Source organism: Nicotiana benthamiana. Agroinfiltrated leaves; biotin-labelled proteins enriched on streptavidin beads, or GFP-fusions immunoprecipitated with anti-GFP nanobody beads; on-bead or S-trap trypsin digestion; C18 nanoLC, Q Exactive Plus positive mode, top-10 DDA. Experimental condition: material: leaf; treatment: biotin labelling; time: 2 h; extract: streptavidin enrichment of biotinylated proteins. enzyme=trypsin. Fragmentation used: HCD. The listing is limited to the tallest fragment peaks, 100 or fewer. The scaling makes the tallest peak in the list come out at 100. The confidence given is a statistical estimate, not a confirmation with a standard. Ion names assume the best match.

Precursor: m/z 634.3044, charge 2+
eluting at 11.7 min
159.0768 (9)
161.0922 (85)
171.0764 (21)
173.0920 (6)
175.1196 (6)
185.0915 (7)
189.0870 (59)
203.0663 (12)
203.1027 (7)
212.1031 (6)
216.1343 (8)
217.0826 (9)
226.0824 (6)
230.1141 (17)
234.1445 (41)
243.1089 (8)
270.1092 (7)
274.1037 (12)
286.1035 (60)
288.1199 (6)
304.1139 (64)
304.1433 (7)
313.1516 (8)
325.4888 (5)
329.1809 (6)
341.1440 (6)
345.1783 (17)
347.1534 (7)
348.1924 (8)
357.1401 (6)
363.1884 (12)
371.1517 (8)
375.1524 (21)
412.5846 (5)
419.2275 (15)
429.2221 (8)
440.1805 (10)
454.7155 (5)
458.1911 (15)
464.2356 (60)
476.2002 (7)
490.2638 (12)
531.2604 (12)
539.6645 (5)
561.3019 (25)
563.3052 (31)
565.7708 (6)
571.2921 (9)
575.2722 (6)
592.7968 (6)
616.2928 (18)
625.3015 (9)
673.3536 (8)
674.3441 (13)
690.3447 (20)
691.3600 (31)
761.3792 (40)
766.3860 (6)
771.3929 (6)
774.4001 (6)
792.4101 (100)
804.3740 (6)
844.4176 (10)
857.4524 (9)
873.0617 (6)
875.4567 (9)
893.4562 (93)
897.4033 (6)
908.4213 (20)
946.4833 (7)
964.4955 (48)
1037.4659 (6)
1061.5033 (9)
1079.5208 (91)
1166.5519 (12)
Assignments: 234.1445 y2, 464.2356 y4, 563.3052 y5, 691.3600 y6, 792.4101 y7, 893.4562 y8, 964.4955 y9, 1079.5208 y10, 1166.5519 y11, 189.0870 b2, 304.1139 b3, 375.1524 b4, 476.2002 b5, 804.3740 b8, 216.1343 y2-H2O, 673.3536 y6-H2O, 774.4001 y7-H2O, 946.4833 y9-H2O, 1061.5033 y10-H2O, 531.2604 y10-H2O++, 575.2722 y11-NH3++, 171.0764 b2-H2O, 286.1035 b3-H2O, 357.1401 b4-H2O, 458.1911 b5-H2O, 161.0922 a2, 347.1534 a4, 625.3015 precursor-H2O++, 173.0920 internal-AT, 185.0915 internal-TT-H2O, 203.0663 internal-SD, 203.1027 internal-TT, 212.1031 internal-TQ-H2O, 230.1141 internal-TQ, 270.1092 internal-DAT-H2O, 274.1037 internal-SDA, 288.1199 internal-DAT, 329.1809 internal-TQV
Possible peptides:
  TSDATTQVSE[+14.0157]SK, 0.30
Precursor neutral mass: 1266.594 Da